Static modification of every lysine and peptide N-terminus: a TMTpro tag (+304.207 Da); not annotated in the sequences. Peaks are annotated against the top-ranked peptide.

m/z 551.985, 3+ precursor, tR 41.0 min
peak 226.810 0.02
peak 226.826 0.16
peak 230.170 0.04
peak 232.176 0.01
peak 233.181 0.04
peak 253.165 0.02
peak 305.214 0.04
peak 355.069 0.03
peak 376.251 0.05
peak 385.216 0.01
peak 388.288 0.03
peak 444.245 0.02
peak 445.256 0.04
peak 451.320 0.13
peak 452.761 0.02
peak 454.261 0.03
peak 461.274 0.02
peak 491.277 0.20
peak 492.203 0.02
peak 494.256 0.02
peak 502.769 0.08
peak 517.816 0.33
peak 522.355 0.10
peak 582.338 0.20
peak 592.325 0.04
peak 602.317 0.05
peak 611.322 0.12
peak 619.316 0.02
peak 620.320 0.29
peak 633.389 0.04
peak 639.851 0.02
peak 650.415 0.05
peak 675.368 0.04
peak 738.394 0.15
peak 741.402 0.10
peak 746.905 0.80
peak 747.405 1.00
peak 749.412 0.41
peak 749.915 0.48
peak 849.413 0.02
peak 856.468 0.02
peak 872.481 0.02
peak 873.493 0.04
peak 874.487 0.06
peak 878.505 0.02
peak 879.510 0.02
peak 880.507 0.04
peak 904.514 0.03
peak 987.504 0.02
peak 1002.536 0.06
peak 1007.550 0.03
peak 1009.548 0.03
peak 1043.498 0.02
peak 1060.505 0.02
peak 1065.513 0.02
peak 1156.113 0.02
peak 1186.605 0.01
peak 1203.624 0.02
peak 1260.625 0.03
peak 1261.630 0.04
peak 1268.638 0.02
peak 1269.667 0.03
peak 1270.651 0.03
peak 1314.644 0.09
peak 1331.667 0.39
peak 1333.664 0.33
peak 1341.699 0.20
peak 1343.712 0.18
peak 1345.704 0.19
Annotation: y2-NH3 2+ = 253.165, intact tag = 305.214, b1 = 376.251, int. LRD = 385.216, b5 2+ = 445.256, y1 = 451.320, y5-NH3 2+ = 452.761, y5 2+ = 461.274, b2 = 491.277, b6-NH3 2+ = 494.256, b6 2+ = 502.769, y6 2+ = 517.816, y2 = 522.355, y7 2+ = 582.338, a3 = 592.325, b8 2+ = 602.317, b3 = 620.320, y3-NH3 = 633.389, y8 2+ = 639.851, y3 = 650.415, b5-NH3 = 872.481, y5-NH3 = 904.514, b6-NH3 = 987.504, b8-NH3 = 1186.605, b8 = 1203.624
Ranking: {"ADELRDQAK": "99%"}
Modifications: only the fixed ones; Calculated mass: 1652.9343 Da; Explained intensity: 25%; Bond coverage: 8 of 8; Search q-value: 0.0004; Source protein: Uncharacterized protein (Bd2697, Q6MJS2); Residues: 158-166; Species: Bdellovibrio bacteriovorus

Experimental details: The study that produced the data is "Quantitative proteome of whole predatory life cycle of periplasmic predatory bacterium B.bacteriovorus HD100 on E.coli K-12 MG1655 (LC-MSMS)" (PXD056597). The sample was prepared from Bdellovibrio bacteriovorus HD100. The sample: strain: HD100 and K-12 MG1655; material: cell pellet; genotype: wild type; medium: Ca/HEPES buffer. Protease used: trypsin. Acquisition instrument: Orbitrap Fusion Lumos.